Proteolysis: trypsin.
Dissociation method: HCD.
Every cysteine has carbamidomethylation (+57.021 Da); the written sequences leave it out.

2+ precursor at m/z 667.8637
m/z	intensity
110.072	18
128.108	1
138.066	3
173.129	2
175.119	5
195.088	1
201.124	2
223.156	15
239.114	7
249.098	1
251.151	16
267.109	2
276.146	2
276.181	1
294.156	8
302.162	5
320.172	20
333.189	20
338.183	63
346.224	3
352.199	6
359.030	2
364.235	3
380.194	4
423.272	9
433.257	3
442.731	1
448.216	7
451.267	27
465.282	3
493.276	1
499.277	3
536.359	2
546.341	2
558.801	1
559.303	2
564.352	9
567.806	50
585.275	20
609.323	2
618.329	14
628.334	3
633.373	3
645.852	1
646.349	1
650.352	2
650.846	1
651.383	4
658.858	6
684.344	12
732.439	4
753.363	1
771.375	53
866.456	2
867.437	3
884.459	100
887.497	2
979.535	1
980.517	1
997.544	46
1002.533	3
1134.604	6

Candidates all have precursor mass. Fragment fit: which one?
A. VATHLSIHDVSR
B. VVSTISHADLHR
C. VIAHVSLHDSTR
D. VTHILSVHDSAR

Selected: D, VTHILSVHDSAR. Compare the matched b and y ions: 3 for A, 2 for B, 2 for C and 19 for D.

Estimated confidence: secure, 99%
Fragment ions:
  175.12 y(1)
  333.19 y(3)
  448.22 y(4)
  585.28 y(5)
  684.34 y(6)
  771.38 y(7)
  884.46 y(8)
  442.73 y(8)++
  997.54 y(9)
  499.28 y(9)++
  1134.60 y(10)
  567.81 y(10)++
  618.33 y(11)++
  201.12 b(2)
  338.18 b(3)
  451.27 b(4)
  564.35 b(5)
  651.38 b(6)
  1002.53 b(9)
  753.36 y(7)-H2O
  866.46 y(8)-H2O
  867.44 y(8)-NH3
  979.54 y(9)-H2O
  980.52 y(9)-NH3
  558.80 y(10)-H2O++
  609.32 y(11)-H2O++
  320.17 b(3)-H2O
  433.26 b(4)-H2O
  546.34 b(5)-H2O
  633.37 b(6)-H2O
  732.44 b(7)-H2O
  173.13 a(2)
  423.27 a(4)
  536.36 a(5)
  658.86 precursor-H2O++
  223.16 internal-HI-CO
  239.11 internal-TH
  251.15 internal-HI
  352.20 internal-THI
  364.24 internal-HIL
  465.28 internal-THIL
  110.07 imm(H)